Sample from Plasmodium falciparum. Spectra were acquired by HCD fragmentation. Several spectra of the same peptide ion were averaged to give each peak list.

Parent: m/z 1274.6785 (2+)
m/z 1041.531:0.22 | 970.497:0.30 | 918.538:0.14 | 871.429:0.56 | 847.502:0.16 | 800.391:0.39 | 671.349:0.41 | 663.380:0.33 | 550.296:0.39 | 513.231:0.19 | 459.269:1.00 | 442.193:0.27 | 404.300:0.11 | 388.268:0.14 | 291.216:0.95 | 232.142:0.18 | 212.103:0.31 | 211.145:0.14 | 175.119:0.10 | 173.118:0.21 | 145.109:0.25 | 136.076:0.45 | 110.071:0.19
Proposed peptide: [iTRAQ4plex]-SINPDEAVAYGAAVQAAILSGDK[iTRAQ4plex]
Conf.: 0.99
Also possible: n/a
Calculated mass: 2547.3424 Da | Cleavages seen: 12 of 22
Peak assignments:
immonium Y: 136.076
tag ion: 145.109
int(NP): 212.103
b1: 232.142
y1: 291.216
b3: 459.269
y4: 550.296
y5: 663.380
b5: 671.349
b6: 800.391
y7: 847.502
b7: 871.429
y8: 918.538
b8: 970.497
b9: 1041.531